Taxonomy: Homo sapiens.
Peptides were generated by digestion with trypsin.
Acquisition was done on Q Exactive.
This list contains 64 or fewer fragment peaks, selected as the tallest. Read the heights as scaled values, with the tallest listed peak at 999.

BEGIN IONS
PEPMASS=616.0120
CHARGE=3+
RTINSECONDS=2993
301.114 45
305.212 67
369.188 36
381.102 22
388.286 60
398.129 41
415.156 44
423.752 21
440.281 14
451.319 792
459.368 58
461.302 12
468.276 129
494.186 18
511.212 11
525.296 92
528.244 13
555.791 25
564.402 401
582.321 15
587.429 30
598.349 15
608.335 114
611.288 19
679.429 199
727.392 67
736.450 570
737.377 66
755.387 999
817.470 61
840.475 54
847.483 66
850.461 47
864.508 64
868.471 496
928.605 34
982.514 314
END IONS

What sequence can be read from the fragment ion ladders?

Neutral mass 1845.014 Da (precursor m/z 616.0120, 3+).

y ladder from the C-terminus, baseline water + proton = 19.018:
y1 451.319: +432.301 = K(+304.21)
y2 564.402: +113.083 = L/I
y3 679.429: +115.027 = D
y4 736.450: +57.021 = G
y5 864.508: +128.058 = Q
Last y ion to whole peptide (MH+): 981.51 = residues left unassigned

Starting from a proton (1.007), the b series reads from the N-terminus:
b1 468.276: +467.269 = Y with the terminal +304.21
b2 525.296: +57.020 = G
b4 755.387: +230.091 = maybe E + T, or M + V; order not shown
b5 868.471: +113.084 = L/I
b6 982.514: +114.043 = N

The steps fix (+304.21)-YG<gap 230.091>LNQGDLK(+304.21), where a mass stands for residues that they leave open. L = Leu or Ile.

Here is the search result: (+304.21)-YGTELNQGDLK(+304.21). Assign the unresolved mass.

230.091 Da is TE, whose residues add up to 230.090.
Total: 1845.013 Da calculated, 1845.014 Da from the precursor.

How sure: 0.99
What each peak is:
  301.114 int QGD
  305.212 cleaved tag
  415.156 int NQGD
  423.752 y5-H2O 2+
  440.281 a1
  451.319 y1
  468.276 b1
  525.296 b2
  564.402 y2
  598.349 a3
  608.335 b3-H2O
  679.429 y3
  727.392 a4
  736.450 y4
  737.377 b4-H2O
  755.387 b4
  840.475 a5
  847.483 y5-NH3
  850.461 b5-H2O
  864.508 y5
  868.471 b5
  982.514 b6